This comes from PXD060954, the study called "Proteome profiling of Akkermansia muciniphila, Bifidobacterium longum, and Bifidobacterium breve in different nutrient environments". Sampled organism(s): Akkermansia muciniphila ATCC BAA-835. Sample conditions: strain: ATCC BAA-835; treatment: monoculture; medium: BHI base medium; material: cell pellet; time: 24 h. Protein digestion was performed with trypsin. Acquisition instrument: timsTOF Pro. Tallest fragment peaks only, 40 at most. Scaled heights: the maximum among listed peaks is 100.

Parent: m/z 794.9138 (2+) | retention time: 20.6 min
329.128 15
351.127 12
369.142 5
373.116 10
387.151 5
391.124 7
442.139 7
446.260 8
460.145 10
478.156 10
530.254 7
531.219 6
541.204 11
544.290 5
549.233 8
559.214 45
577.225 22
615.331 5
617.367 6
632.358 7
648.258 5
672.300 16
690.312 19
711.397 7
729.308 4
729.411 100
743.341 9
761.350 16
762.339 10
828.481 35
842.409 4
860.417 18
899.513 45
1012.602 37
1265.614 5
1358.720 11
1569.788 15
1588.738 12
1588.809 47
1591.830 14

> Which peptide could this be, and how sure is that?
ETC(+57.02)SVLAVPSVLEGK
Chance of being right: 0.99
Runners-up: none

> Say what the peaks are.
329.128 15 ?
351.127 12 ?
369.142 5 ?
373.116 10 b3-H2O
387.151 5 ?
391.124 7 b3
442.139 7 ?
446.260 8 y4
460.145 10 b4-H2O
478.156 10 b4
530.254 7 ?
531.219 6 ?
541.204 11 ?
544.290 5 ?
549.233 8 a5
559.214 45 b5-H2O
577.225 22 b5
615.331 5 y6-NH3
617.367 6 ?
632.358 7 y6
648.258 5 ?
672.300 16 b6-H2O
690.312 19 b6
711.397 7 y7-H2O
729.308 4 ?
729.411 100 y7
743.341 9 b7-H2O
761.350 16 b7
762.339 10 ?
828.481 35 y8
842.409 4 b8-H2O
860.417 18 b8
899.513 45 y9
1012.602 37 y10
1265.614 5 ?
1358.720 11 y13
1569.788 15 ?
1588.738 12 ?
1588.809 47 prec
1591.830 14 ?

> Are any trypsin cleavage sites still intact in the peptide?
No missed cleavages.

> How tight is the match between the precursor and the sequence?
Computed m/z 794.9162, giving -3.0 ppm error.

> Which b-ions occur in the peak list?
b3, b4, b5, b6, b7 and b8.

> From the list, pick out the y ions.
y4, y6, y7, y8, y9, y10 and y13.